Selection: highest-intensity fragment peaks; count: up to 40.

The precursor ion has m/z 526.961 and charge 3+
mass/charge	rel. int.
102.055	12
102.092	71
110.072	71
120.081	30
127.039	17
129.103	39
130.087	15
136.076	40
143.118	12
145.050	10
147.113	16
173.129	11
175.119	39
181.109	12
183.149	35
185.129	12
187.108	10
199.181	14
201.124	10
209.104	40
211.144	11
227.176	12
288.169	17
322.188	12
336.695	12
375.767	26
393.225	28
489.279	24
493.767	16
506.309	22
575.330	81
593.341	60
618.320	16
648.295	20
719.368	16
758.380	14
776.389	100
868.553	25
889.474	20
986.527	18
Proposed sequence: HALALSPIGTEGERK
Confidence: firm
Could also be: n/a
Molecular formula: C68H115N21O22 | Matched intensity: 69% | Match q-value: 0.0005 | Protein match: Putative glucokinase-2 (EMI2, Q04409) | Protein's organism: Saccharomyces cerevisiae | Neutral mass: 1577.861 Da | Order taken from the database: H1-A2, G12-R14
Interpreted peaks:
ion	m/z
y7	776.39
b6-H2O	575.33
immonium H	110.07
b6	593.34
b2	209.10
y1-H2O	129.10
int(PI-CO)	183.15
b4	393.23
y4	489.28
b5	506.31
y8	889.47
y9	986.53
b6-H2O++	288.17
y9++	493.77
y5	618.32
y1	147.11
y6	719.37
y1-NH3	130.09
y7-H2O	758.38
immonium E	102.06
b3	322.19
int(AL)	185.13
a2	181.11
b7-H2O++	336.70
int(PI)	211.14
int(LS-CO)	173.13
int(LS)	201.12

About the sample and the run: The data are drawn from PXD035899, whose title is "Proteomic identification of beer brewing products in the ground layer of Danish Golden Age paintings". Palaeoproteomic analysis of the ground layer of canvas paintings from the Danish Golden Age, to identify the protein-based materials used. Samples from ten paintings were digested and measured by LC-MS/MS alongside laboratory blanks, and the data were also processed with a metabolomics workflow. Experimental condition: material: painting ground layer (canvas). Digestion was done with trypsin. The fragmentation method was HCD, and the measurements were made on Q Exactive HF.